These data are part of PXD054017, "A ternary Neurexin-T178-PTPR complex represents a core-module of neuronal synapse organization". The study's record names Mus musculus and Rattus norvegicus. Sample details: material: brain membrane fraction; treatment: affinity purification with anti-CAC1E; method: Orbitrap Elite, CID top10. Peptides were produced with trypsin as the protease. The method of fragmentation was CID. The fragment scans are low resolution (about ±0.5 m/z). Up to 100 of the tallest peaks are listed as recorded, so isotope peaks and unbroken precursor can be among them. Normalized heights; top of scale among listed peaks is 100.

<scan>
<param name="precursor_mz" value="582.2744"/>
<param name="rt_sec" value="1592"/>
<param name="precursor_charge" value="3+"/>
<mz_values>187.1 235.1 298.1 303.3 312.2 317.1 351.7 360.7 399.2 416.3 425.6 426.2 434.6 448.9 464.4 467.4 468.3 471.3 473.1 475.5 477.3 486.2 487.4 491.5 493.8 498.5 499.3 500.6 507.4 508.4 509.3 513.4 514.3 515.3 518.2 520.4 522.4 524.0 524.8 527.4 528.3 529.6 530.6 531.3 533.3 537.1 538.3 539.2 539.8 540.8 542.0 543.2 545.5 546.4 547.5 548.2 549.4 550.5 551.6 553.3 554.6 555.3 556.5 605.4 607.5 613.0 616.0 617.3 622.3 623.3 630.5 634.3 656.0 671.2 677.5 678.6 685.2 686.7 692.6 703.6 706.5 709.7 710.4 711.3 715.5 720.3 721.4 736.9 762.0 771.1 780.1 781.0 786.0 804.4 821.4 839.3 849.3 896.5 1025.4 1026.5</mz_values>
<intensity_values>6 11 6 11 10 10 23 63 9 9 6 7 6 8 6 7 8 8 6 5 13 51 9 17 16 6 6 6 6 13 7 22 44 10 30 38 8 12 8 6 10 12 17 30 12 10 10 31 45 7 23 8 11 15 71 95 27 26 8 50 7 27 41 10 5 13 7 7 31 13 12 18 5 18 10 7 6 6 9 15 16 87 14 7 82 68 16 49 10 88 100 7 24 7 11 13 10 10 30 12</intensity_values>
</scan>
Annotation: b2 at 187.1, b3-H2O at 298.1, y2 at 312.2, y6++ at 360.7, y3 at 399.2, b8++ at 448.9, y4-H2O at 468.3, y4 at 486.2, y4 13C at 487.4, y8++ at 493.8, b9++ at 513.4, y13+++ at 520.4, y5-H2O at 605.4, y10++ at 622.3, y12++ at 715.5, y6 at 720.3, y6 13C at 721.4, y13++ at 780.1, b14++ at 786.0, y7 at 849.3, b8 at 896.5, b9 at 1025.4, b9 13C at 1026.5
Interpretation: SVEGEKEHEPHSSHR (confidence 0.99)
PTMs: none
Monoisotopic mass: 1743.7925 Da
Error: +5.1 ppm
Intensity explained: 32%
Bonds covered: 10 of 14
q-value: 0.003